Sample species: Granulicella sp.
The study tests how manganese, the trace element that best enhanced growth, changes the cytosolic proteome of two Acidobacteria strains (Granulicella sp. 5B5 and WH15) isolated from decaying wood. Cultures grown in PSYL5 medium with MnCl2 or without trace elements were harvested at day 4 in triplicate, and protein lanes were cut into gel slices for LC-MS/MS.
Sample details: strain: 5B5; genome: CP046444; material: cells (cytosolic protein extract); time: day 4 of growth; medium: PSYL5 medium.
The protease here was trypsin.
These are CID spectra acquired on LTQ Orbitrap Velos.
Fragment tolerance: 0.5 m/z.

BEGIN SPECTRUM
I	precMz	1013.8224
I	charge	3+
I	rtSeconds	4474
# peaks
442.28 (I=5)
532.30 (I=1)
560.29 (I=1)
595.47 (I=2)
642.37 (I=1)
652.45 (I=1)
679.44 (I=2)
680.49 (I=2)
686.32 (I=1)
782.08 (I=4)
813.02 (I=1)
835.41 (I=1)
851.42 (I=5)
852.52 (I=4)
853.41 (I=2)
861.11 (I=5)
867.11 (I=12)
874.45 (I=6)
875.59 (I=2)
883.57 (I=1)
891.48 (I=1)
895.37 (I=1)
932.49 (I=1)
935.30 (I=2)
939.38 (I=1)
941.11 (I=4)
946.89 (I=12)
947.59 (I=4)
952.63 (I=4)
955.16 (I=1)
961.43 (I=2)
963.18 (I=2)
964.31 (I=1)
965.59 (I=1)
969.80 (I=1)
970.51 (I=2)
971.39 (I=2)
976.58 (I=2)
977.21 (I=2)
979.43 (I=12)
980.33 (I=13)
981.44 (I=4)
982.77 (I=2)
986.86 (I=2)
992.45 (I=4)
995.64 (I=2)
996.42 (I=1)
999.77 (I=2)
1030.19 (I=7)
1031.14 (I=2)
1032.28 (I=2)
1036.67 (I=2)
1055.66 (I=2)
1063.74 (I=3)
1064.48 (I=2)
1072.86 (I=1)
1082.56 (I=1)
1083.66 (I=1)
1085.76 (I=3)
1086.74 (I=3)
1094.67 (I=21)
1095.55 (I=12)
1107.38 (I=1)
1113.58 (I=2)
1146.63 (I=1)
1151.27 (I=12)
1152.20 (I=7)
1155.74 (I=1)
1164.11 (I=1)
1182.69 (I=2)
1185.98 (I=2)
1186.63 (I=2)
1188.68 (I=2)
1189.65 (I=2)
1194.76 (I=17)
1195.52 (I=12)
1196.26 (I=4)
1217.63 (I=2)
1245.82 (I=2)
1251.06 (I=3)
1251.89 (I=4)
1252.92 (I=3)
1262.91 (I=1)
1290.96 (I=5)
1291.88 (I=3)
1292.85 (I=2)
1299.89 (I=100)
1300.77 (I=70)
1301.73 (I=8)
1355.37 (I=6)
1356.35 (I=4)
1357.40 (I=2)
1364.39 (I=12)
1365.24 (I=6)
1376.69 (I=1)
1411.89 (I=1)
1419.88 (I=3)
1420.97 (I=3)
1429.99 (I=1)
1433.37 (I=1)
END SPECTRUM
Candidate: IAQEPISLETPIGEEEDSHLGDFIEDR (confident)
PTMs: none
Chemical formula: C131H203N33O50
Share of listed intensity explained: 40%
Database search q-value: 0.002
Marked peaks: 442.28 b4; 679.44 y5; 851.42 y7; 867.11 y23^3; 874.45 y15^2; 979.43 y17^2; 1094.67 y19^2; 1151.27 y20^2; 1194.76 y21^2; 1251.06 y22^2; 1299.89 y23^2; 1364.39 y24^2